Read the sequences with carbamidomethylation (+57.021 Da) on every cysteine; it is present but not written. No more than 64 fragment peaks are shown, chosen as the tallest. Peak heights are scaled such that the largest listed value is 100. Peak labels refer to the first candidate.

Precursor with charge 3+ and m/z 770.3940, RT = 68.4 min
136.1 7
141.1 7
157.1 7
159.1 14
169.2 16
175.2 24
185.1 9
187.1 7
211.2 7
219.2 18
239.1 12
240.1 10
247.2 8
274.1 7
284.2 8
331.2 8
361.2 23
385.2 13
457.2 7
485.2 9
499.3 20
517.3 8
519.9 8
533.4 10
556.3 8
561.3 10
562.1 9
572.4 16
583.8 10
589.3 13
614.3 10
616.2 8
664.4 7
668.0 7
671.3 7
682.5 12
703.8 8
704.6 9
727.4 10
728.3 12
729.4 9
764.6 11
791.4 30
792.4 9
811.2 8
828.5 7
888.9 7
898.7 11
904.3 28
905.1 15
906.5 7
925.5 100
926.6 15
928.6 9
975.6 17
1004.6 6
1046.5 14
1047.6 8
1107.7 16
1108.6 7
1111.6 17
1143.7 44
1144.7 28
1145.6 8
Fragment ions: 175.2 (y1), 274.1 (y2), 361.2 (y3), 589.3 (y5), 791.4 (y7), 975.6 (y9), 1046.5 (y10), 1143.7 (y11), 247.2 (b2), 485.2 (b4), 671.3 (b5), 728.3 (b6), 928.6 (b8), 533.4 (b9^2), 583.8 (b10^2), 668.0 (b12^2), 157.1 (y1-18), 331.2 (b3-17), 219.2 (a2), 457.2 (a4), 572.4 (y11^2 or y5-17), 682.5 (y13-18^2 or y19-18^3), 764.6 (precursor-18^3), 159.1 (immonium W), 792.4 (y7 M+1), 1144.7 (y11 M+1)
Top hit: VFTHWGISHTPAALSDLDSVR [almost certain, 99%]
PTMs: none
Calculated monoisotopic mass: 2308.1600 Da
Precursor mass error: +0.1 ppm
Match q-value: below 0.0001
Protein: Cystathionine gamma-synthase (metB, I7GDT7)
Protein positions: 117-137
Neutral mass: 2308.160 Da

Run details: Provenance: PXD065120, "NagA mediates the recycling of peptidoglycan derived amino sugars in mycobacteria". Taxonomy: Mycolicibacterium smegmatis. The proteins underwent trypsin digestion. MS instrument: Orbitrap Fusion. Fragment m/z values are accurate only to about 0.5.